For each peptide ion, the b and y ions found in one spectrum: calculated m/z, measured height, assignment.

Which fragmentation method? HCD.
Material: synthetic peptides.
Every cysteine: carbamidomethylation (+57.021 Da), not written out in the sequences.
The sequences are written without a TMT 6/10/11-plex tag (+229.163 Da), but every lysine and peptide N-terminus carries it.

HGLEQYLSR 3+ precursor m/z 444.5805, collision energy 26
- 175.119 | 230 y1
- 184.118 | 90 b1 2+
- 188.121 | 20 y3 2+
- 212.629 | 230 b2 2+
- 262.151 | 390 y2
- 269.171 | 230 b3 2+
- 269.653 | 20 y4 2+
- 333.692 | 600 b4 2+
- 367.229 | 200 b1
- 375.235 | 610 y3
- 397.722 | 600 b5 2+
- 424.251 | 740 b2
- 479.253 | 70 b6 2+
- 537.335 | 580 b3
- 538.298 | 910 y4
- 579.311 | 20 b8 2+
- 666.377 | 1000 b4
- 794.436 | 170 b5
- 795.400 | 360 y6
- 957.499 | 20 b6

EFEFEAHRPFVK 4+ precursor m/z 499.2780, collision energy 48
- 338.213 | 20 y6 3+
- 359.213 | 1000 b1
- 376.276 | 290 y1
- 438.287 | 50 y5 2+
- 475.344 | 110 y2
- 506.281 | 420 b2
- 506.816 | 50 y6 2+
- 542.335 | 70 y7 2+
- 606.856 | 30 y8 2+
- 622.413 | 50 y3
- 635.324 | 330 b3
- 680.390 | 20 y9 2+
- 719.465 | 180 y4
- 782.392 | 40 b4
- 911.435 | 10 b5

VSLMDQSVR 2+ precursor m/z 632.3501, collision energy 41
- 175.119 | 710 y1
- 274.187 | 110 y2
- 329.239 | 330 b1
- 361.219 | 90 y3
- 416.271 | 360 b2
- 489.278 | 1000 y4
- 529.355 | 520 b3
- 604.305 | 60 y5
- 660.395 | 300 b4
- 735.345 | 50 y6
- 775.422 | 650 b5
- 848.429 | 70 y7
- 903.481 | 140 b6
- 935.461 | 290 y8
- 990.513 | 70 b7

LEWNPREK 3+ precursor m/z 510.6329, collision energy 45
- 343.254 | 470 b1
- 376.276 | 380 y1
- 379.740 | 150 y4 2+
- 436.761 | 30 y5 2+
- 472.297 | 1000 b2
- 505.318 | 440 y2
- 513.290 | 50 b6 2+
- 529.801 | 110 y6 2+
- 594.322 | 50 y7 2+
- 658.376 | 210 b3
- 758.472 | 40 y4
- 772.419 | 220 b4
- 869.472 | 30 b5
- 872.515 | 20 y5
- 1058.594 | 20 y6
- 1187.637 | 20 y7

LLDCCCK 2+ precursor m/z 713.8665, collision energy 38
- 343.254 | 1000 b1
- 376.276 | 360 y1
- 428.687 | 20 y4 2+
- 456.338 | 380 b2
- 536.306 | 310 y2
- 571.365 | 980 b3
- 696.337 | 230 y3
- 731.396 | 100 b4
- 856.368 | 610 y4
- 891.427 | 70 b5
- 971.395 | 290 y5
- 1051.457 | 50 b6
- 1084.479 | 300 y6